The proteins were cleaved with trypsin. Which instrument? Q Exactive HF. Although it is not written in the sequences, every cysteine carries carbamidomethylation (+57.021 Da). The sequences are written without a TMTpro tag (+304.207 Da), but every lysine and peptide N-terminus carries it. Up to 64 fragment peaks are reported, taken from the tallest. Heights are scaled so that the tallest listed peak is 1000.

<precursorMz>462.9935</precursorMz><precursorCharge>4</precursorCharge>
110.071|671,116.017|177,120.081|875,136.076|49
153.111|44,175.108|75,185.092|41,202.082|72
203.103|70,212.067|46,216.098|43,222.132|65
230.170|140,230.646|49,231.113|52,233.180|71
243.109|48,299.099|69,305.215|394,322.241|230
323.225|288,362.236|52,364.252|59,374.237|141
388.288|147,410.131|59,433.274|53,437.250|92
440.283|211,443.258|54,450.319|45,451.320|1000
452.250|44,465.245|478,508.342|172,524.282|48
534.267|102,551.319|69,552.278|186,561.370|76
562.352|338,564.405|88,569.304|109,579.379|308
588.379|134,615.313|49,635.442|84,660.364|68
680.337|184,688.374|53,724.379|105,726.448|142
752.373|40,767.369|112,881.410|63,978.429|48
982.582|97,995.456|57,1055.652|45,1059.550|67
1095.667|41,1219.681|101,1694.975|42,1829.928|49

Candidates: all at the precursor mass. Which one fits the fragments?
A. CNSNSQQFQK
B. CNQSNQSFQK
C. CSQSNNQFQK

The answer is C. Matched b and y fragment ions: 6 for A, 4 for B and 9 for C.

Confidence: 99%
Fragment ions: 120.08: immonium F, 202.08: internal SN, 216.10: internal SQ, 243.11: internal NQ, 305.22: cleaved tag, 437.25: a1, 451.32: y1, 465.25: b1, 524.28: a2, 534.27: b2-H2O, 552.28: b2, 561.37: y2-H2O, 562.35: y2-NH3, 579.38: y2, 680.34: b3, 726.45: y3, 767.37: b4, 881.41: b5, 978.43: b6-NH3, 995.46: b6